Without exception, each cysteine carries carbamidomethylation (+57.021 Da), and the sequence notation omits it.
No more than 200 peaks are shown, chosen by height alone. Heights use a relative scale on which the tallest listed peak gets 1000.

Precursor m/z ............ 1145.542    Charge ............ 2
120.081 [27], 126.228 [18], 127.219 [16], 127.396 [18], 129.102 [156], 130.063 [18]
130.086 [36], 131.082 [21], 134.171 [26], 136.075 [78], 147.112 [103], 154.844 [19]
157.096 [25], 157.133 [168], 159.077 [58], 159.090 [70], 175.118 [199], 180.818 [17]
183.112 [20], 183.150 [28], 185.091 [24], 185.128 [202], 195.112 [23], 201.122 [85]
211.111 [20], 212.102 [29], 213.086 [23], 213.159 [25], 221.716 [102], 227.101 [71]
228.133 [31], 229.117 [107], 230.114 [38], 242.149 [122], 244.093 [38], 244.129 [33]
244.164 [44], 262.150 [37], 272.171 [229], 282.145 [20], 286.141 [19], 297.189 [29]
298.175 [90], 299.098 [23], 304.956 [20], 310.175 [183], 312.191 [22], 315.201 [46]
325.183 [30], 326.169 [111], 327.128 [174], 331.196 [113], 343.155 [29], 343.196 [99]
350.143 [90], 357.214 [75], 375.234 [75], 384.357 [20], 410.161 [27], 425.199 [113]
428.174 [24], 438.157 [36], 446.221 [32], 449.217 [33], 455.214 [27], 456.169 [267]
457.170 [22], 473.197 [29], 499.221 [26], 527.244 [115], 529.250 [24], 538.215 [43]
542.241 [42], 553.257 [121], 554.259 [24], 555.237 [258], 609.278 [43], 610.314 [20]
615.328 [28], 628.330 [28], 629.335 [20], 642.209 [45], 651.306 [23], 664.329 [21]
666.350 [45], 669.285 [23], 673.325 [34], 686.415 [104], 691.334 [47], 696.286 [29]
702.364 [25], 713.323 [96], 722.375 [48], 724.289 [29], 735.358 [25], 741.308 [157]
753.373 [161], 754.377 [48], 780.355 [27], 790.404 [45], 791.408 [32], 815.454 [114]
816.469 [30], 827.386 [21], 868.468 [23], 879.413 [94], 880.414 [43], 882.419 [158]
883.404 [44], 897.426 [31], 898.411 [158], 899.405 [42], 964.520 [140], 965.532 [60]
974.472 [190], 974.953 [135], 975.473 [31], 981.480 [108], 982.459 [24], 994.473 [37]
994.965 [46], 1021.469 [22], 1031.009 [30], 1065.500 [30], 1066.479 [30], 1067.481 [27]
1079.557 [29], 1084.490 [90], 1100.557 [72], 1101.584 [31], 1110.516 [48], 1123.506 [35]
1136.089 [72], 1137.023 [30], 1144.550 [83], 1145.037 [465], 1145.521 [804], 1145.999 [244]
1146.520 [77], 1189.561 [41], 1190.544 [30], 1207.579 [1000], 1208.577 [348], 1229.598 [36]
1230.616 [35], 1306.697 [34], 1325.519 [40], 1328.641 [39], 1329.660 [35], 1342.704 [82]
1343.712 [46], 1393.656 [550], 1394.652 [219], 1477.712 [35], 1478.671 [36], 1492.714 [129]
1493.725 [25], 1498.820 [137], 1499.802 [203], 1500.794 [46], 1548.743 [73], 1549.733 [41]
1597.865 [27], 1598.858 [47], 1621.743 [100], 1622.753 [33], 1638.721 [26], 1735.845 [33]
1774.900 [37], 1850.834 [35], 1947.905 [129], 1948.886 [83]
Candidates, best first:
- ALGTPN[+0.9840]NEVWPEVESLQDYK - 0.55
- ALGTPNN[+0.9840]EVWPEVESLQDYK - 0.45
Fragment ions (first sequence):
129.102 → y1-H2O
130.086 → y1-NH3
131.082 → int. GT-CO
136.075 → imm Y
147.112 → y1
157.133 → a2
159.077 → int. GT
159.090 → imm W
183.112 → int. SL-H2O
185.091 → int. PN[+0.9840]-CO
185.128 → b2
201.122 → int. SL
213.086 → int. PN[+0.9840]
227.101 → int. PE
229.117 → int. EV
242.149 → b3
244.093 → int. NE
310.175 → y2
315.201 → a4
325.183 → b4-H2O
326.169 → int. PEV
327.128 → int. PN[+0.9840]N
343.196 → b4
425.199 → y3
428.174 → int. TPN[+0.9840]N
455.214 → int. PEVE
456.169 → int. PN[+0.9840]NE
457.170 → int. PN[+0.9840]NE M+1
542.241 → int. PEVES
553.257 → y4
554.259 → y4 M+1
555.237 → int. PN[+0.9840]NEV
651.306 → b7-H2O
666.350 → y5
735.358 → y6-H2O
753.373 → y6
754.377 → y6 M+1
780.355 → b8-H2O
879.413 → b9-H2O
880.414 → b9-H2O M+1
882.419 → y7
897.426 → b9
981.480 → y8
1065.500 → b10-H2O
1066.479 → b10-NH3
1067.481 → b10-NH3 M+1
1110.516 → y9
1137.023 → parent-NH3^2+
1189.561 → y10-H2O
1190.544 → y10-NH3
1207.579 → y10
1208.577 → y10 M+1
1393.656 → y11
1394.652 → y11 M+1
1492.714 → y12
1493.725 → y12 M+1
1621.743 → y13
1622.753 → y13 M+1
1850.834 → y15
1947.905 → y16

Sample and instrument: The sample derives from Mus musculus. Digest: trypsin. The spectra come from Q Exactive HF, and fragmentation was by HCD.